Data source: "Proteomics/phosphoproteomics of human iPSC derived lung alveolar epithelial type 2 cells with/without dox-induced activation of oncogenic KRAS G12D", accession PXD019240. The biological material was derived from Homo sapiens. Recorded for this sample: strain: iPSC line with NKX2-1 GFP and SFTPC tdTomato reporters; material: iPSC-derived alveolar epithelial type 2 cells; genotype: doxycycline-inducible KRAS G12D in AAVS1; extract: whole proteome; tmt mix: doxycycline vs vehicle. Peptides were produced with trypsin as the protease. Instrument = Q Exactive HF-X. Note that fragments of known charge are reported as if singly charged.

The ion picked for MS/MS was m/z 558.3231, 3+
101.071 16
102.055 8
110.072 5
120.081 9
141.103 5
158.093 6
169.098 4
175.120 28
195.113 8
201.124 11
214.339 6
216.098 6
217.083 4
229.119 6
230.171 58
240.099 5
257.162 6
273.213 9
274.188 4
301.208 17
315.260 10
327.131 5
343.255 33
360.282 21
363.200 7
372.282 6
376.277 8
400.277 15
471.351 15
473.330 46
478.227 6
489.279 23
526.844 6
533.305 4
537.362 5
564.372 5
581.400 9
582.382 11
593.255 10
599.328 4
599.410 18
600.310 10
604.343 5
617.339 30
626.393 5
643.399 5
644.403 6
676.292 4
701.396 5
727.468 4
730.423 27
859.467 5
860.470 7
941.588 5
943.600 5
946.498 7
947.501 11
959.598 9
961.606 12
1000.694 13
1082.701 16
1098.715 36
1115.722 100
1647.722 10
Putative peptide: LK[+229.1629]QQSELQSQVR [99%]
Modified residues: a TMT 6/10/11-plex tag on K2; Formula: C68[13C]4H126N21[15N]O23; Theoretical neutral mass: 1671.9471 Da; Explained intensity: 35%; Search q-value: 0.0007; From protein: LIM and SH3 domain protein 1 (LASP1, Q14847); Position in protein: 74-85; Species: Homo sapiens
Identified fragments: 175.120 -> y1 +R | 274.188 -> y2 +V | 489.279 -> y4 +SQ | 617.339 -> y5 +Q | 730.423 -> y6 +L | 859.467 -> y7 +E | 946.498 -> y8 +S | 471.351 -> b2 +LK[+229.1629] | 599.410 -> b3 +Q | 727.468 -> b4 +Q | 158.093 -> y1-17 | 257.162 -> y2-17 | 599.328 -> y5-18 | 600.310 -> y5-17 | 581.400 -> b3-18 | 582.382 -> b3-17 | 101.071 -> imm. Q | 102.055 -> imm. E | 230.171 -> cleaved tag